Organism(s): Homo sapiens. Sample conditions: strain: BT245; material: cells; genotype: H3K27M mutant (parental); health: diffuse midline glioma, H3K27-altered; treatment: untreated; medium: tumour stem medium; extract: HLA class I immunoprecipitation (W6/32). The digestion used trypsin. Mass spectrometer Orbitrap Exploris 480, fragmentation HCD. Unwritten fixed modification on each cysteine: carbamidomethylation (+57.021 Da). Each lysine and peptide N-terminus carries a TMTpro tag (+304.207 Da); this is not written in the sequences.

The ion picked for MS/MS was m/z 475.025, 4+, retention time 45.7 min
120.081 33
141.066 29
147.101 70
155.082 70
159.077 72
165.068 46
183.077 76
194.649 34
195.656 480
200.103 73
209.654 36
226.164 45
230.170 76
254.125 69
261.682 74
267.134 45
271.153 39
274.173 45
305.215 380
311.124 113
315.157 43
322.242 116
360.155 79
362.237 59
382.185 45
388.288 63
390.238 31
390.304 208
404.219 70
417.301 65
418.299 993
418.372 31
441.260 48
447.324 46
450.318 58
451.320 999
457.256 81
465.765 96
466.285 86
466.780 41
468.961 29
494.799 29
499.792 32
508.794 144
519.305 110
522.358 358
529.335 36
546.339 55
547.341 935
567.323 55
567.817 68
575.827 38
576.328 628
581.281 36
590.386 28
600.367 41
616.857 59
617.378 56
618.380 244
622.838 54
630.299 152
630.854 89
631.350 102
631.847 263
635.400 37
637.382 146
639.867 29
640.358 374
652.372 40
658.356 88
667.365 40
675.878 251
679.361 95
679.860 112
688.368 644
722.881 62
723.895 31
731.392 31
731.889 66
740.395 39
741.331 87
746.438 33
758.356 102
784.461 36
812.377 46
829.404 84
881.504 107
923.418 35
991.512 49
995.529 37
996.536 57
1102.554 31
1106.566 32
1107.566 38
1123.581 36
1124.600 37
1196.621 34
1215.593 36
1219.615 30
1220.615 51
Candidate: IEAQNRPFDAK, 99%
Modifications: only the fixed ones; Elemental formula: C72[13C]14H139N19[15N]4O24; Calculated monoisotopic mass: 1896.0714 Da; Intensity explained: 68%; Bonds covered: 10 of 10; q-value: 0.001; Protein: Myosin-2 (MYH2, Q9UKX2); Position in protein: 25-35; Taxon: Homo sapiens; Observed mass: 1896.071 Da
Fragment ions: imm. F 120.081, int(AQ) 200.103, y1++ 226.164, y2++ 261.682, int(NR) 271.153, tag ion 305.215, int(PFD) 360.155, a1 390.304, b1 418.299, y5++ 441.260, y1 451.320, b6-H2O++ 499.792, b6++ 508.794, y6++ 519.305, y2 522.358, b2-H2O 529.335, b2 547.341, y7-H2O++ 567.323, y7-NH3++ 567.817, y7++ 576.328, a3 590.386, b3-H2O 600.367, b3 618.380, b8++ 630.854, y8-H2O++ 631.350, y8-NH3++ 631.847, y3 637.382, y8++ 640.358, y9-NH3++ 667.365, y9++ 675.878, b9-H2O++ 679.361, b9-NH3++ 679.860, b9++ 688.368, b10++ 723.895, y10-H2O++ 731.392, y10-NH3++ 731.889, y10++ 740.395, b4 746.438, y4 784.461, y5 881.504